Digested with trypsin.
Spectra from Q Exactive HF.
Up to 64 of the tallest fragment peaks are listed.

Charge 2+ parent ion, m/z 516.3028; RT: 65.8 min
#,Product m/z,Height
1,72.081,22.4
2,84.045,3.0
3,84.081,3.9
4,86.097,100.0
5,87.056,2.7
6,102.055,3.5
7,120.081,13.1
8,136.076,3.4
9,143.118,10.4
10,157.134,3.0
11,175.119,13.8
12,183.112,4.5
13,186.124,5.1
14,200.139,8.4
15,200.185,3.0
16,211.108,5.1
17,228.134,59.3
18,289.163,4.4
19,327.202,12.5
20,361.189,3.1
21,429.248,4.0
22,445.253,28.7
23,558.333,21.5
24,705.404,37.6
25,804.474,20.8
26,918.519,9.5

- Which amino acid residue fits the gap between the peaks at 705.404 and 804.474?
  Here the gap is 99.070, a match for valine (V) with its residue mass of 99.068.

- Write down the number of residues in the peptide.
  Its length is 10 residues.

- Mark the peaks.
  y_1 +R = 175.119 | y_3 +GG = 289.163 | y_5 +GV = 445.253 | y_6 +L = 558.333 | y_7 +F = 705.404 | y_8 +V = 804.474 | y_9 +N = 918.519 | b_2 +IN = 228.134 | b_3 +V = 327.202 | b_2-NH3 = 211.108 | a_2 = 200.139 | internal NVF = 361.189 | Imm-V = 72.081 | Imm-L/I = 86.097 | Imm-N = 87.056 | Imm-F = 120.081

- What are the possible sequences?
  INVFLGVGGR, probability 99%

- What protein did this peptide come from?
  4-(Cytidine 5'-diphospho)-2-C-methyl-D-erythritol kinase (NMQ05_12645, A0ACD4B358, Microbacterium maritypicum), residues 18 to 27 (not unique: other genes encoding it, 1).